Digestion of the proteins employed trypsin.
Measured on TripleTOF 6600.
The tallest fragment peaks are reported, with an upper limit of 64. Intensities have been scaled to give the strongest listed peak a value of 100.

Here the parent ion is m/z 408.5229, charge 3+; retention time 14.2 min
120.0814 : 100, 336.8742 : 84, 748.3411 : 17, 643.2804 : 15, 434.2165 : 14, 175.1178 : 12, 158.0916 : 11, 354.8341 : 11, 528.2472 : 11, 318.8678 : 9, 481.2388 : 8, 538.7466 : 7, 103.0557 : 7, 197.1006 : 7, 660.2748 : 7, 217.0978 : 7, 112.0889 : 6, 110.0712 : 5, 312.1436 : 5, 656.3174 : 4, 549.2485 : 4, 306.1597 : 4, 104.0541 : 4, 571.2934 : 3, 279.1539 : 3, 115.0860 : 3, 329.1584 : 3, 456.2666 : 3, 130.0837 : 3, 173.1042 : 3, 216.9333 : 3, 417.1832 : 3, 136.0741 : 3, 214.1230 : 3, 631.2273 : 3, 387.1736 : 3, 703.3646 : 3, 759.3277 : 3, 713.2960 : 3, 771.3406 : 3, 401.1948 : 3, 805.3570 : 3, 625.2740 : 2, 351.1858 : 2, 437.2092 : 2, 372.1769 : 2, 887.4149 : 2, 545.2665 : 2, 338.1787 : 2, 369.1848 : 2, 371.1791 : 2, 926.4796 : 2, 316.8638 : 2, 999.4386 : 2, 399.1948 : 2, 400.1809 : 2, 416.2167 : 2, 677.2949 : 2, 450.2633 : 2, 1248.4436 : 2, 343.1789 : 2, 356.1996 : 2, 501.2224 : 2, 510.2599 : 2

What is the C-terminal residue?
Arginine, i.e. R.

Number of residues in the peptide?
10 residues in total.

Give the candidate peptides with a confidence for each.
FDGRAQDQMR (0.99)

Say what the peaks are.
104.05 is M immonium; 120.08 is F immonium; 158.09 is y1-NH3; 175.12 is y1; 306.16 is y2; 329.16 is b6-H2O^2; 417.18 is y3-NH3; 434.22 is y3; 481.24 is y8^2; 538.75 is y9^2; 549.25 is y4; 660.27 is y5-NH3; 677.29 is y5; 748.34 is y6; 887.41 is y7-NH3